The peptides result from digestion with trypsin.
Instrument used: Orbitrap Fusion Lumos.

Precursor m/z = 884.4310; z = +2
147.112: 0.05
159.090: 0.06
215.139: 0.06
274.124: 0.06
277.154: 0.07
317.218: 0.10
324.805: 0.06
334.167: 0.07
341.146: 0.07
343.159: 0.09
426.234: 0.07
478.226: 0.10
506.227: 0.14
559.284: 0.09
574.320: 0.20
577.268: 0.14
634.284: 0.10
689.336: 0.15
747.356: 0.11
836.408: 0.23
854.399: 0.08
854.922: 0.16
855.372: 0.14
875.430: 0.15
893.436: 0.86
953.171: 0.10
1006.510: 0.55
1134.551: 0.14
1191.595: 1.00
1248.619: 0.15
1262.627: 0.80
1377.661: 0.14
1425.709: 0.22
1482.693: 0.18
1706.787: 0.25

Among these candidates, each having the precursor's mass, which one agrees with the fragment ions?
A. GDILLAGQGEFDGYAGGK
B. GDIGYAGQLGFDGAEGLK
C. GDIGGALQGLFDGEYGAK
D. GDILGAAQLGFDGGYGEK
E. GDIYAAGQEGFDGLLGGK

Option: B; peptide: GDIGYAGQLGFDGAEGLK. b and y ions with a match: 1 for A, 15 for B, 3 for C, 1 for D and 2 for E.

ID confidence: 99%
Labelled peaks: 147.112 -> y1, 317.218 -> y3, 574.320 -> y6, 689.336 -> y7, 836.408 -> y8, 893.436 -> y9, 1006.510 -> y10, 1191.595 -> y12, 1262.627 -> y13, 1425.709 -> y14, 343.159 -> b4, 506.227 -> b5, 577.268 -> b6, 634.284 -> b7, 875.430 -> b9, 559.284 -> y11-NH3^2, 478.226 -> a5